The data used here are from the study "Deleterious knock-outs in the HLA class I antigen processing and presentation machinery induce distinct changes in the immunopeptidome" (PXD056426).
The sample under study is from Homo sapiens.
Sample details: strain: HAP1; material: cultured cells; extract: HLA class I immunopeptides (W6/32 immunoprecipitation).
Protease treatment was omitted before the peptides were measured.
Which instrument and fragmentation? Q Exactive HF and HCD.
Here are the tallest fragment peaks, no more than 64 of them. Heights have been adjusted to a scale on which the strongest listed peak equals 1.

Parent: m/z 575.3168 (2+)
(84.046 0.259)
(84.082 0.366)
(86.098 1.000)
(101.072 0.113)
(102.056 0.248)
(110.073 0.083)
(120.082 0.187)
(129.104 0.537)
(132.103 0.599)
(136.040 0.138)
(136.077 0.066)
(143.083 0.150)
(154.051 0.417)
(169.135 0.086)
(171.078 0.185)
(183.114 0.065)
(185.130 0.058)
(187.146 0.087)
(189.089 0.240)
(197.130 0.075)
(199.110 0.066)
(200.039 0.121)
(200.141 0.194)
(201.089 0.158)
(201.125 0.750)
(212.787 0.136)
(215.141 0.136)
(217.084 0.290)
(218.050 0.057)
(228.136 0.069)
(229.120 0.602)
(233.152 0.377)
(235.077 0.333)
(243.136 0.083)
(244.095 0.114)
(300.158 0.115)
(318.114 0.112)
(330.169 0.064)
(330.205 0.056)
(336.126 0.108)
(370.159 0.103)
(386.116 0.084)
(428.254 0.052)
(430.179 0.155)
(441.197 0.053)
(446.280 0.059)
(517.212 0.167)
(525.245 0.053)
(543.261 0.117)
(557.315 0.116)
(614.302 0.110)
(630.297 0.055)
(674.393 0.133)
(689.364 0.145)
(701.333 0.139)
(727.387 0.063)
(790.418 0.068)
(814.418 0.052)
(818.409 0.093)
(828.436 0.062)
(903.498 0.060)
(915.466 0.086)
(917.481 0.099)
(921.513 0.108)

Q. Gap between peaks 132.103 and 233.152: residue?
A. A difference of 101.049 is observed; it matches threonine (T), residue mass 101.048.

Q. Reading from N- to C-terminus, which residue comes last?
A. Leucine or isoleucine [L/I].

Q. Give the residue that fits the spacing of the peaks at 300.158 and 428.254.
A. The observed gap, 128.096, agrees with the residue mass of lysine (K), 128.095.

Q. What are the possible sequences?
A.
1. VEAKFVQDTL - 99%

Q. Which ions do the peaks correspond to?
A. 132.10 is y_1, 233.15 is y_2, 921.51 is y_8, 229.12 is b_2, 300.16 is b_3, 428.25 is b_4, 674.39 is b_6, 917.48 is b_8, 215.14 is y_2-H2O, 330.17 is y_3-H2O, 903.50 is y_8-H2O, 557.32 is b_5-H2O, 201.13 is a_2, 446.28 is int(AKFV), 84.05 is imm(E-H2O), 84.08 is imm(K-NH3), 86.10 is imm(L/I), 101.07 is imm(Q), 102.06 is imm(E), 120.08 is imm(F)

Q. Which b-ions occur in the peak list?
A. b2, b3, b4, b6 and b8.

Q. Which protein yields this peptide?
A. Trafficking protein particle complex subunit 3 (TRAPPC3, O43617), residues 146 to 155.

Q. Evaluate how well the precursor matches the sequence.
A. The calculated value is m/z 575.3111, and the resulting error is +9.8 ppm.